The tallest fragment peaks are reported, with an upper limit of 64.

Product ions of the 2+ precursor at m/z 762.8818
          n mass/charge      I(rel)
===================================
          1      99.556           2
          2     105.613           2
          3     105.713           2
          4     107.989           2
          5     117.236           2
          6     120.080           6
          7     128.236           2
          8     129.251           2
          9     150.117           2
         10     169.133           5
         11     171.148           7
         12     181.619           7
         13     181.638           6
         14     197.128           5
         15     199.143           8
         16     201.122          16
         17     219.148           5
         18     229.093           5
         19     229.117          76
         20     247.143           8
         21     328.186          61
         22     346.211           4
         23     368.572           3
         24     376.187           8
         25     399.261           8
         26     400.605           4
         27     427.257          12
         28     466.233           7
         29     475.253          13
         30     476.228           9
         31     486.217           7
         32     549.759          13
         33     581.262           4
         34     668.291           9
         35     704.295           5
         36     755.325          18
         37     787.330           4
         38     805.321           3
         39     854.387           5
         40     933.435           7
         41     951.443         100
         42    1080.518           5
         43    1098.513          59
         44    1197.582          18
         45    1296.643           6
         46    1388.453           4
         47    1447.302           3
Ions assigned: {"F immonium": 120.08, "internal PV-CO": 169.13, "internal VV-CO": 171.15, "internal PV": 197.13, "internal VV": 199.14, "a2": 201.12, "internal VF-CO": 219.15, "b2": 229.12, "internal VF": 247.14, "b3": 328.19, "internal VVF": 346.21, "a4": 399.26, "b4": 427.26, "y4": 466.23, "internal EVVF": 475.25, "y9^2+": 476.23, "internal PVSSD": 486.22, "y10^2+": 549.76, "y5": 581.26, "y6": 668.29, "y7": 755.33, "y8": 854.39, "y9-H2O": 933.44, "y9": 951.44, "y10": 1098.51, "y11": 1197.58, "y12": 1296.64}
First choice: VEVVFPVSSDSMTK (secure)
Formula: C67H109N15O23S
Theoretical neutral mass: 1523.7541 Da
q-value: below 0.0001
Measured neutral mass: 1523.749 Da
Order taken from the database: V1-E2, S11-K14

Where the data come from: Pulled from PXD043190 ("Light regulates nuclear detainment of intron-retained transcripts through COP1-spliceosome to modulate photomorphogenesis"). This sample is of Arabidopsis thaliana origin. Recorded for this sample: genotype: DCS2 overexpression (YFP tag); treatment: immunoprecipitation bait DCS2 (YFP tag). The proteins underwent trypsin digestion. Spectra were recorded on Orbitrap Fusion using HCD fragmentation.